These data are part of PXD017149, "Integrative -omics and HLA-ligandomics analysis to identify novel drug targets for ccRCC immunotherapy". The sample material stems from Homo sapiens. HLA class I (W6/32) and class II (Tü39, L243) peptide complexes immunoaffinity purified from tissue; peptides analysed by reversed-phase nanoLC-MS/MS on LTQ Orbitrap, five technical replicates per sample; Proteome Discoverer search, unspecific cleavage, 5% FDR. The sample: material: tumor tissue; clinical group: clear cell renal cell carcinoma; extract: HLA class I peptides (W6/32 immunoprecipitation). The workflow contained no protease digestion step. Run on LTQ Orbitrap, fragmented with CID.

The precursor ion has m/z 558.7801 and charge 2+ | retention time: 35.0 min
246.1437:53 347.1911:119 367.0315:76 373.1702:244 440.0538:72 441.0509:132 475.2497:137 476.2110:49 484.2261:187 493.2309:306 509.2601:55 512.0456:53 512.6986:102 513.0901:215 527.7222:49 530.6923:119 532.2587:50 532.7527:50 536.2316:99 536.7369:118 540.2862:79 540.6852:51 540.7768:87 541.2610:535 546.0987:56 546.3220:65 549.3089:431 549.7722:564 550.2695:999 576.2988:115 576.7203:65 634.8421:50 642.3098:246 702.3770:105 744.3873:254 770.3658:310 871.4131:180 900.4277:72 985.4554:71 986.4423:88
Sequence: KEDPATQTNL
Chance of being right: 0.99
Elemental formula: C46H77N13O19 | Intensity explained: 64% | Bond coverage: 6 of 9 | Protein's organism: Homo sapiens | Neutral mass: 1115.546 Da
Annotated peaks:
* 246.1437 = y(2)
* 347.1911 = y(3)
* 475.2497 = y(4)
* 576.2988 = y(5)
* 744.3873 = y(7)
* 373.1702 = b(3)
* 541.2610 = b(5)
* 642.3098 = b(6)
* 770.3658 = b(7)
* 871.4131 = b(8)
* 985.4554 = b(9)
* 493.2309 = b(9)(2+)
* 484.2261 = b(9)-H2O(2+)
* 549.7722 = prec-H2O(2+)
* 550.2695 = prec-NH3(2+)